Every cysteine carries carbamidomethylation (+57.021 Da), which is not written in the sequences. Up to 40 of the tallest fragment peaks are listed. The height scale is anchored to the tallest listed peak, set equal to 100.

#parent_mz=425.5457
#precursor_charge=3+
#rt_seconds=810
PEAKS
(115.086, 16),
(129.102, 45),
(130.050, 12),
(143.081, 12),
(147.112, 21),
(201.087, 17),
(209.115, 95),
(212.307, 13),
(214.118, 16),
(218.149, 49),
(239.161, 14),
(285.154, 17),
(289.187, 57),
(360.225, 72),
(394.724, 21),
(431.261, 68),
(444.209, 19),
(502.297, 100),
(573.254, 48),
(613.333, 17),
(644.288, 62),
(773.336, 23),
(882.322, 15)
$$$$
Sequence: KADEEAEAAAAAK [almost certain, 99%]
Mods: none
Elemental formula: C52H87N15O22
Monoisotopic mass: 1273.6150 Da
Mass error: +0.2 ppm
Share of listed intensity explained: 79%
Bonds covered: 9 of 12
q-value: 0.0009
Precursor neutral mass: 1273.615 Da
Residues the ladder does not order: K1-E4
Fragment annotation: 115.09 = internal AA-28, 129.10 = y1-18, 143.08 = internal AA, 147.11 = y1, 201.09 = internal EA, 214.12 = internal AAA, 218.15 = y2, 285.15 = internal AAAA, 289.19 = y3, 360.23 = y4, 431.26 = y5, 444.21 = b4, 502.30 = y6, 573.25 = b5, 613.33 = y7-18, 644.29 = b6, 773.34 = b7

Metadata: Sample conditions: organism: Medusavirus; material: purified virus particles; extract: whole virion proteins, tryptic digest; genome: AP018495. The digesting enzyme was trypsin. Which instrument? Q Exactive Plus.